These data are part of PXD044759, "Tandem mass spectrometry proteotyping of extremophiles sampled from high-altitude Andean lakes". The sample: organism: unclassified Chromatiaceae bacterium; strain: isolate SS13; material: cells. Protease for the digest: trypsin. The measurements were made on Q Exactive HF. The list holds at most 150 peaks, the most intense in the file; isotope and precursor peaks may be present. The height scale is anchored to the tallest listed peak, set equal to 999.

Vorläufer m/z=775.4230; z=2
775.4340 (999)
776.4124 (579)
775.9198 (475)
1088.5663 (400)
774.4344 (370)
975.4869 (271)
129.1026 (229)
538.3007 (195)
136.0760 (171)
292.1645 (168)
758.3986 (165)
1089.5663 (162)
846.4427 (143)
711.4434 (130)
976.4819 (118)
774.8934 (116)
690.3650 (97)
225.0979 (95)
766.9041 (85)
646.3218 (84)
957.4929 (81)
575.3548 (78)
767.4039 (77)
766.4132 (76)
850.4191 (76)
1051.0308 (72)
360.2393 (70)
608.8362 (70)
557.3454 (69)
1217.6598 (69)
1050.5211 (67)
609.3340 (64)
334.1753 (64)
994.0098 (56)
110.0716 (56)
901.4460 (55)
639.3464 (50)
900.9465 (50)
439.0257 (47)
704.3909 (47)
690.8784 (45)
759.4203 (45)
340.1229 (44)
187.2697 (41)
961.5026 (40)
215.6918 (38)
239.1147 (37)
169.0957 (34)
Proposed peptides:
#1 GIYKLESLNGDRGK: 99%
Calculated monoisotopic mass: 1548.8260 Da; Precursor mass error: +3.5 ppm; Explained intensity: 42%; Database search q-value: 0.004; Measured neutral mass: 1548.831 Da
Annotation:
129.10: y1-H2O
136.08: immonium Y
292.16: internal-YK
334.18: b3
360.24: y3
538.30: b10++
557.35: b5-H2O
575.35: b5
608.84: y11++
609.33: y11++ isotope
646.32: y6
690.37: y12++
704.39: b6
759.42: y7
766.41: parent-H2O++
766.90: parent-NH3++
767.40: parent-NH3++ isotope
846.44: y8
975.49: y9
976.48: y9 isotope
1088.57: y10
1089.57: y10 isotope